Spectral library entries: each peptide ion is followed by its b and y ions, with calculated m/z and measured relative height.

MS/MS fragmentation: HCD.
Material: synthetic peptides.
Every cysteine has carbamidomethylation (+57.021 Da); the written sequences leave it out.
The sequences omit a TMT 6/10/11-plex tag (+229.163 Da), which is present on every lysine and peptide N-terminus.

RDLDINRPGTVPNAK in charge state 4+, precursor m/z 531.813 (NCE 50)
<peaks>
193.639, 18 b1^2
251.153, 54 b2^2
307.695, 5 b3^2
365.208, 100 b4^2
371.551, 3 b7^3
376.276, 73 y1
386.271, 15 b1
421.750, 7 b5^2
422.909, 2 b9^3
447.313, 52 y2
456.591, 3 b10^3
465.947, 1 y11^3
478.772, 21 b6^2
501.298, 16 b2
504.289, 2 y12^3
556.822, 7 b7^2
561.356, 55 y3
580.326, 2 y14^3
614.382, 6 b3
633.859, 5 b9^2
658.409, 28 y4
684.383, 6 b10^2
698.417, 4 y11^2
729.409, 36 b4
782.444, 1 b12^2
839.465, 4 b13^2
842.493, 4 b5
956.536, 13 b6
</peaks>

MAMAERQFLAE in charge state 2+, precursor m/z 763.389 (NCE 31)
<peaks>
148.060, 12 y1
219.098, 27 y2
361.211, 77 b1
432.248, 36 b2
460.238, 42 b6^2
524.267, 27 b7^2
563.288, 37 b3
597.802, 56 b8^2
634.325, 30 b4
654.344, 89 b9^2
689.862, 100 b10^2
892.452, 11 y7
919.469, 8 b6
963.489, 21 y8
1094.530, 29 y9
1165.567, 48 y10
</peaks>

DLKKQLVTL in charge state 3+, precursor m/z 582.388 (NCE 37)
<peaks>
132.102, 21 y1
233.150, 84 y2
345.197, 100 b1
408.273, 16 b3^2
458.281, 16 b2
586.902, 21 b4^2
644.442, 16 y7^2
650.931, 42 b5^2
700.984, 63 y8^2
707.473, 63 b6^2
757.008, 37 b7^2
807.531, 5 b8^2
930.619, 11 y6
</peaks>

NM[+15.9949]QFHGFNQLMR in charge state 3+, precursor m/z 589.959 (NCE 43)
<peaks>
175.119, 78 y1
306.159, 10 y2
344.213, 53 b1
419.243, 10 y3
452.221, 4 b5^2
480.732, 8 b6^2
491.249, 18 b2
501.751, 10 y8^2
547.302, 8 y4
575.285, 4 y9^2
619.307, 33 b3
661.345, 24 y5
766.376, 10 b4
808.413, 18 y6
865.435, 100 y7
1002.494, 16 y8
1149.562, 4 y9
</peaks>

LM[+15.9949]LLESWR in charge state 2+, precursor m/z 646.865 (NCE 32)
<peaks>
175.119, 94 y1
343.254, 66 b1
361.198, 10 y2
448.230, 100 y3
490.290, 12 b2
577.273, 10 y4
603.374, 20 b3
690.357, 18 y5
716.458, 23 b4
803.441, 25 y6
845.500, 66 b5
932.532, 48 b6
950.476, 23 y7
1118.612, 11 b7
</peaks>